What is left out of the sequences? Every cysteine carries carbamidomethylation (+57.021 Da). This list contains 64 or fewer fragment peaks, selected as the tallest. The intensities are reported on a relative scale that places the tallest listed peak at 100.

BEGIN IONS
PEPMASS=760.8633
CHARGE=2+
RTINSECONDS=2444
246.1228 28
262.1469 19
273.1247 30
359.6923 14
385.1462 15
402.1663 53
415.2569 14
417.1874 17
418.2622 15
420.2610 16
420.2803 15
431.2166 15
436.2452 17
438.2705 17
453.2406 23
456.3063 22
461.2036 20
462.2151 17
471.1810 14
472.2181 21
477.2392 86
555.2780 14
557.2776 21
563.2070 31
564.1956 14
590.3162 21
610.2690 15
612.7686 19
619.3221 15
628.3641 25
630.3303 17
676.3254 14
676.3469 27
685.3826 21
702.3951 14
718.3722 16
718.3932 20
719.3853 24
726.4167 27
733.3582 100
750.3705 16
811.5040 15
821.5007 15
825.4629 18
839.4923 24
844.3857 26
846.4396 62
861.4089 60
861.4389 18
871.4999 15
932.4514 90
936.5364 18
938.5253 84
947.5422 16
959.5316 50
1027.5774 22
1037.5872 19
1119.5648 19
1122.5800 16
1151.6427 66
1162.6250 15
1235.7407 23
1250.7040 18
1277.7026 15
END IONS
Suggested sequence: [Formyl]-MIECIQQLSQSR (prob. 85%)
Mods: formylation on the N-terminus; Molecular formula: C61H105N19O22S2; Calculated monoisotopic mass: 1519.7123 Da; Error: -0.2 ppm; Matched intensity: 22%; Cleavages seen: 8 of 11; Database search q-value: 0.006; Precursor neutral mass: 1519.712 Da; Order not fixed by the main ion series: M1-I2, S9-Q10, S11-R12
Fragment ions: 477.24 = y4+, 846.44 = y7+, 402.17 = b3+, 959.53 = y8+, 273.12 = b2+, 590.32 = y5+, 718.39 = y6+, 1119.56 = y9+, 262.15 = y2+, 359.69 = y6++

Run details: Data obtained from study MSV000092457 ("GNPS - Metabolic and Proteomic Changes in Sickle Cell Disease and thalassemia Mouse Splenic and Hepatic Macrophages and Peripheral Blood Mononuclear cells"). In terms of species, the sample is from Mus musculus. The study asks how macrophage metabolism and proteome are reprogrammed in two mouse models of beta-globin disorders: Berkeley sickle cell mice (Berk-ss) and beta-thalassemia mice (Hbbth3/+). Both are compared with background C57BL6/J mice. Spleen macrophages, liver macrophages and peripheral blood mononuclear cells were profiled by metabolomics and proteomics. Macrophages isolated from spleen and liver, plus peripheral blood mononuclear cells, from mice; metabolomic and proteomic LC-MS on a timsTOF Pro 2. Experimental condition: material: spleen macrophages; health: beta-thalassemia; genotype: Hbbth3/+ (heterozygous beta1/beta2 globin deletion). Enzyme used for proteolysis: trypsin. Tandem mass spectra were obtained on timsTOF Pro 2.